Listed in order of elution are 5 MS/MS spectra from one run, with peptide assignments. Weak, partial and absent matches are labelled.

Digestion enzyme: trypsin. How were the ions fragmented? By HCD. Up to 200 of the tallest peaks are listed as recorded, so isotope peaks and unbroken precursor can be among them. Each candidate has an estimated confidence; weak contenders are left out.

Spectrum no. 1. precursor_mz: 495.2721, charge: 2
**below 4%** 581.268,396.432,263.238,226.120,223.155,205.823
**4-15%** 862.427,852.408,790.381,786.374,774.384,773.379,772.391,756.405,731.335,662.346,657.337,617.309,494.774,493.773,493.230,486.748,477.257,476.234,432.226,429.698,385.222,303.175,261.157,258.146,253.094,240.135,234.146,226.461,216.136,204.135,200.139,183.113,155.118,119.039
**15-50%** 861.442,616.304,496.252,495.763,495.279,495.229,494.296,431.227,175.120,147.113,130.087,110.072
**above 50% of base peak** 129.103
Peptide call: KAQGASNVSK - fairly confident, 95%
Monoisotopic mass: 988.5302 Da
Fragment ions:
129.103  y1-H2O
147.113  y1
431.227  y9++
861.442  y9
130.087  y1-NH3
495.279  prec++
234.146  y2
657.337  b7
662.346  y7
385.222  b4
773.379  y8-NH3
756.405  b8
200.139  b2
774.384  y8-NH3 M+1
772.391  y8-H2O
183.113  b2-NH3
216.136  y2-H2O

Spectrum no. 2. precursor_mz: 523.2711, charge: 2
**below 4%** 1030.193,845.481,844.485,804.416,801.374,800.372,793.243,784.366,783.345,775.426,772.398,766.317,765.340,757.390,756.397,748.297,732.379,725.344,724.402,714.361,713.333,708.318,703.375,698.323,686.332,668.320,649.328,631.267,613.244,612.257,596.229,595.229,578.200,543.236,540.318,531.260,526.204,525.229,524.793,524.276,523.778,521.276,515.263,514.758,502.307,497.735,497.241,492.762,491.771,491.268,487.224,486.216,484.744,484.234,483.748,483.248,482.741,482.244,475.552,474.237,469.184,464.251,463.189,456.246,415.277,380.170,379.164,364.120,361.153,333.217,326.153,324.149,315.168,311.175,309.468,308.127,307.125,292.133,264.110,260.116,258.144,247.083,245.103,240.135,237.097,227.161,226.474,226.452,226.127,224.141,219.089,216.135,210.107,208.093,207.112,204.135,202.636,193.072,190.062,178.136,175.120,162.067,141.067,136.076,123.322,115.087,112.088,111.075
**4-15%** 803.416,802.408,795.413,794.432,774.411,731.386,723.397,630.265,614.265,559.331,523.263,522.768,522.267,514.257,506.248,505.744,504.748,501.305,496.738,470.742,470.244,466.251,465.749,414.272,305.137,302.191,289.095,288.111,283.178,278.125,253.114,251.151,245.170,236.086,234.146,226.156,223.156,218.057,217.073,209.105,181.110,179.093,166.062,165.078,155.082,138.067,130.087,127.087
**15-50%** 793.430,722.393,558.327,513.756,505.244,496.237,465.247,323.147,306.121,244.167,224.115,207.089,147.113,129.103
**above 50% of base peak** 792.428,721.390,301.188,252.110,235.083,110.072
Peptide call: HLSEM[Oxidation]VVSK - tentative, 55%; else anything else - tentative, 45%
Fragment ions:
110.072  imm. H
129.103  y1-H2O
147.113  y1
414.272  y4-H2O
251.151  b2
223.156  a2
130.087  y1-NH3
234.146  y2
614.265  b5
111.075  imm. H M+1
415.277  y4-H2O M+1
713.333  b6
333.217  y3
844.485  y8-CH4SO
216.135  y2-H2O
845.481  y8-CH4SO M+1
Further peaks fit a co-eluting peptide: NHAYGSLGPK (2+), giving y2 244.167, b2 252.110, y3 301.188, b3 323.147, b4 486.216, y5 501.305, b5 543.236, y6 558.327, b6 630.265, y7 721.390, y8 792.428, b8 800.372

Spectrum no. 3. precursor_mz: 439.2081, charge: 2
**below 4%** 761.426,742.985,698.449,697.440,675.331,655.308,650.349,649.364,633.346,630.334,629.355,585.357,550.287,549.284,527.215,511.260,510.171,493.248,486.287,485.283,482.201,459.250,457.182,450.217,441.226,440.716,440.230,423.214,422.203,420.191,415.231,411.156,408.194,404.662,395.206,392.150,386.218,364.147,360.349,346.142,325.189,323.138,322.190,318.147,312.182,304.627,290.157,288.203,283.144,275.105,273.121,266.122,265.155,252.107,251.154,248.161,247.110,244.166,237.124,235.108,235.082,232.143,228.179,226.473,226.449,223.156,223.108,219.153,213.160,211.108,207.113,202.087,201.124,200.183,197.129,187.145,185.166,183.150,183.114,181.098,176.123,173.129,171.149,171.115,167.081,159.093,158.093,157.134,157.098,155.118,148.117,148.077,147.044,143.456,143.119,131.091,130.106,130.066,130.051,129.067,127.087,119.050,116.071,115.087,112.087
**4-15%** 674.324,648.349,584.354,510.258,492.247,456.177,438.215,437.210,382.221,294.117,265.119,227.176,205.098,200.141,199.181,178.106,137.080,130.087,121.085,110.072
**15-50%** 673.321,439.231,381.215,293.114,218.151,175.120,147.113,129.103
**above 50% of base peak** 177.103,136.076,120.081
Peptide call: GFYEYAK - fairly confident, 85%; else anything else - doubtful, 15%
Monoisotopic mass: 876.4018 Da
Fragment ions:
120.081  imm. F
177.103  a2
136.076  imm. Y
293.114  int. YE
673.321  y5
147.113  y1
381.215  y3
129.103  y1-H2O
218.151  y2
265.119  int. YE-CO
510.258  y4
130.087  y1-NH3
456.177  int. YEY
674.324  y5 M+1
178.106  a2 M+1
121.085  imm. F M+1
492.247  y4-H2O
205.098  b2
382.221  y3 M+1
294.117  int. YE M+1
137.080  imm. Y M+1
200.141  y2-H2O
511.260  y4 M+1
457.182  int. YEY M+1
675.331  y5 M+2
207.113  int. YA-CO
235.108  int. YA
527.215  int. YEYA
266.122  int. YE-CO M+1
493.248  y4-H2O M+1
219.153  y2 M+1
148.117  y1 M+1
201.124  y2-NH3
275.105  int. YE-H2O
131.091  y1-NH3 M+1
655.308  y5-H2O

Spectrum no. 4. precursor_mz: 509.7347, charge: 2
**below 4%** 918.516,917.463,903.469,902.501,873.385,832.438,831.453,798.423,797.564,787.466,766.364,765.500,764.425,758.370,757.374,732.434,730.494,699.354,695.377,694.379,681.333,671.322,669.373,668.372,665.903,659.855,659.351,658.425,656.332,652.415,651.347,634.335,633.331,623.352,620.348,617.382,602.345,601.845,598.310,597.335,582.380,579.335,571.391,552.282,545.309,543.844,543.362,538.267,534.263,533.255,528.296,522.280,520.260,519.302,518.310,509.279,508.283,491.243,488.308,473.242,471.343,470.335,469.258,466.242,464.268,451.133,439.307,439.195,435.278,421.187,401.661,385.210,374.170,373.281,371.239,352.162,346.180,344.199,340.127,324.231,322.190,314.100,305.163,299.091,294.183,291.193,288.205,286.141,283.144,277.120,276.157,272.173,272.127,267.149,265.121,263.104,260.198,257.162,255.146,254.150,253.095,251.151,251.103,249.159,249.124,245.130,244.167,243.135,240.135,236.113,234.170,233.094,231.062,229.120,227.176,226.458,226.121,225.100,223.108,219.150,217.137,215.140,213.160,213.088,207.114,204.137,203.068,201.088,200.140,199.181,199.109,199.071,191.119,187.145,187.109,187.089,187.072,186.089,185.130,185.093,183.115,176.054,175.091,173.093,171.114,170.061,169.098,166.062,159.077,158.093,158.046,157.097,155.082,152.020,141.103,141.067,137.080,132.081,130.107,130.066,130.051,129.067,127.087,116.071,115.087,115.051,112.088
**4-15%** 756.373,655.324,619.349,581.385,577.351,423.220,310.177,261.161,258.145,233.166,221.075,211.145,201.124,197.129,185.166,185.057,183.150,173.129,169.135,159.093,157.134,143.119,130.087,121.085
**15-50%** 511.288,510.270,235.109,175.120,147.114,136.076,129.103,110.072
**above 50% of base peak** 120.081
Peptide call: DFTGEFFR - fairly confident, 85%; else anything else - doubtful, 15%
Monoisotopic mass: 1017.4556 Da
Fragment ions:
120.081  imm. F
175.120  y1
235.109  a2
756.373  y6
121.085  imm. F M+1
655.324  y5
757.374  y6 M+1
158.093  y1-NH3
469.258  y3
656.332  y5 M+1
236.113  a2 M+1
112.088  imm. R-NH3
263.104  b2
305.163  y2-NH3
322.190  y2

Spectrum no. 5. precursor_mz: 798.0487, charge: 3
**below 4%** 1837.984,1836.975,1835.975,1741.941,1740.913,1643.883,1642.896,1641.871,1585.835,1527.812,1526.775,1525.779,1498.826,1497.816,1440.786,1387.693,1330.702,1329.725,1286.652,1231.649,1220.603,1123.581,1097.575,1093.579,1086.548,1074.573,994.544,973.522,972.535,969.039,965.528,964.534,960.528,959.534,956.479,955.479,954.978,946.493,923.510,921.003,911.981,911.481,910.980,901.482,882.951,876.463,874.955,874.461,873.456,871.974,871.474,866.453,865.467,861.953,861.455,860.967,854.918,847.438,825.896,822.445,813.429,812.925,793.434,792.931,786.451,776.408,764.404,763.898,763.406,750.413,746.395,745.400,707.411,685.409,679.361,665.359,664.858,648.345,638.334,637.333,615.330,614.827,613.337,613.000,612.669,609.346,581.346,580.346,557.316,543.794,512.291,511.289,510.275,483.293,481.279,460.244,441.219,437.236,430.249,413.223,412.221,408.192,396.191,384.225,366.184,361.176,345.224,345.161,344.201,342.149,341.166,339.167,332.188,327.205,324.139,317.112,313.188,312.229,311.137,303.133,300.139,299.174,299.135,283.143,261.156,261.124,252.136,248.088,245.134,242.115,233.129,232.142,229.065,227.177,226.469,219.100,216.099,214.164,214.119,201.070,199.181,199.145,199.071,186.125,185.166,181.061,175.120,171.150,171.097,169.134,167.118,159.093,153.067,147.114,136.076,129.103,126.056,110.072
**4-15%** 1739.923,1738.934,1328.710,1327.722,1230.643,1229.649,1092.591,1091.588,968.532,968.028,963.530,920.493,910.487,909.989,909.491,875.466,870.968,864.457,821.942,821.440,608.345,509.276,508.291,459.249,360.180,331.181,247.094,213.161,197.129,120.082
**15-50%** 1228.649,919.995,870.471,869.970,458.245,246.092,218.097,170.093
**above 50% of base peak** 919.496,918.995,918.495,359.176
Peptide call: SQSSNDTFPTVMHIAAAMELNK - doubtful, 25%; else SQSSNDTFPTVMHIAAAMEINK - doubtful, 10%; else anything else - leaning, 65%
I/L variants: identical fragment masses.
Fragment ions for the leading candidate:
1228.649  y11
1229.649  y11 M+1
1230.643  y11 M+2
120.082  imm. F
110.072  imm. H
216.099  b2
614.827  y11++
615.330  y11++ M+1
763.406  y14++
776.408  y7
129.103  y1-H2O
847.438  y8
1231.649  y11 M+3
1525.779  y14
261.156  y2
1526.775  y14 M+1
147.114  y1
199.071  b2-NH3
1097.575  y10
303.133  b3
Further peaks fit a co-eluting peptide: NMLVVPPGSGIVHQVNLEYLGR (3+), giving y1 175.120, y2 232.142, b2 246.092, y3 345.224, b3 359.176, b4 458.245, y4 508.291, b5 557.316, y5 637.333, y7 864.457, y8 963.530, y9 1091.588, y11 1327.722, y15 1641.871, y16 1738.934